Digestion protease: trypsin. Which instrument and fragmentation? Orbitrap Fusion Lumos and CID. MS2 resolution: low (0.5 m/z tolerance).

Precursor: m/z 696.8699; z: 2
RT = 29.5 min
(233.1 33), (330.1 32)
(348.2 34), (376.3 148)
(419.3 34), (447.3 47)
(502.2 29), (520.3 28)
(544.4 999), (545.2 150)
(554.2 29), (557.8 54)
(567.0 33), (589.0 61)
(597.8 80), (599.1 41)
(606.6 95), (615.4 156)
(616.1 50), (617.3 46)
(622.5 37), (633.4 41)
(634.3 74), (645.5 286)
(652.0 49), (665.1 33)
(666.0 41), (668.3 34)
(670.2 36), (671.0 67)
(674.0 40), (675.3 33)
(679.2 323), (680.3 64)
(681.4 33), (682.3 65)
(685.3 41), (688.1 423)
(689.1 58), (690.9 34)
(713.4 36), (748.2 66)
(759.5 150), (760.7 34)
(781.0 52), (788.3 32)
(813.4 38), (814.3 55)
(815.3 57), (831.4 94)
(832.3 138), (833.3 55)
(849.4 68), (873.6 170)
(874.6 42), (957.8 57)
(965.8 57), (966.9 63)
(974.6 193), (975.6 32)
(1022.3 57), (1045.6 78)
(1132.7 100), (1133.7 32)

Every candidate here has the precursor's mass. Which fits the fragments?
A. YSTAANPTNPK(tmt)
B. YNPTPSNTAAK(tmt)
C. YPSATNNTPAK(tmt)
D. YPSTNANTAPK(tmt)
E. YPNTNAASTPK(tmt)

C, which is YPSATNNTPAK(tmt). Matching the b and y ions to the spectrum gives 3 for A, 3 for B, 17 for C, 12 for D and 4 for E.

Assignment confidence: very high
Annotation: a2 at 233.1; b3-H2O at 330.1; b3 at 348.2; y1 at 376.3; b4 at 419.3; y2 at 447.3; b5-H2O at 502.2; b5 at 520.3; y3 at 544.4; y3 M+1 at 545.2; y10-H2O++ at 606.6; y10++ at 615.4; b6 at 634.3; y4 at 645.5; p-H2O++ at 688.1; y5 at 759.5; b8-H2O at 831.4; b8-NH3 at 832.3; b8-NH3 M+1 at 833.3; b8 at 849.4; y6 at 873.6; y6 M+1 at 874.6; y7 at 974.6; y7 M+1 at 975.6; y8 at 1045.6; y9 at 1132.7; y9 M+1 at 1133.7